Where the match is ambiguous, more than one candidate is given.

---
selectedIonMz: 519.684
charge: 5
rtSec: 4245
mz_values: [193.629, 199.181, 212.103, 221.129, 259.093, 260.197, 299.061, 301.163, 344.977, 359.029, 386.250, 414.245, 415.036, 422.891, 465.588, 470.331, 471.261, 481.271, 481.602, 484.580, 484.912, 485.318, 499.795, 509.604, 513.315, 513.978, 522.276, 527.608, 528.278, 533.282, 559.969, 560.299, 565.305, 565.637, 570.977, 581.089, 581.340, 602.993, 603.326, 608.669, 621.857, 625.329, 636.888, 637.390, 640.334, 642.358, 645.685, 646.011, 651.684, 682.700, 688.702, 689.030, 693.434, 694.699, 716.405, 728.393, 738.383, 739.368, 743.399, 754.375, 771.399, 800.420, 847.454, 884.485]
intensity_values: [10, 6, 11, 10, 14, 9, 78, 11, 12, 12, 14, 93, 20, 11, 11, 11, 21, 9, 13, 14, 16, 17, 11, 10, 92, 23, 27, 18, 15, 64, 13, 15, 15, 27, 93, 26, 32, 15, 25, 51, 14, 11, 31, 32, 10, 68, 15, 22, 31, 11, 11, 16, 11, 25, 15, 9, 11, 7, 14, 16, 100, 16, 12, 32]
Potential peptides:
#1 (carb)-RTIVEELLADSEFRRYNRRK - 0.90
Monoisotopic mass: 2593.3837 Da
Intensity explained: 50%
Bonds covered: 9 of 19
Organism: Homo sapiens
Observed mass: 2593.384 Da
Order not fixed by the main ion series: R1-T2, S11-K20
Fragment annotation: [(471.261, "y10³⁺"), (509.604, "y11³⁺"), (533.282, "y12³⁺"), (570.977, "y13³⁺"), (608.669, "y14³⁺"), (651.684, "y15³⁺"), (694.699, "y16³⁺"), (301.163, "b2"), (414.245, "b3"), (513.315, "b4"), (642.358, "b5"), (771.399, "b6"), (884.485, "b7"), (847.454, "y13-NH3²⁺"), (625.329, "b5-NH3"), (754.375, "b6-NH3"), (386.250, "a3"), (485.318, "a4"), (259.093, "int(EE)")]

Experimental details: The sample was obtained from Homo sapiens. Recorded for this sample: strain: U2OS; treatment: untreated; time: 0 h; extract: His10-SUMO-2 conjugate purification (denaturing). The proteins were cleaved with trypsin. Acquired with HCD fragmentation.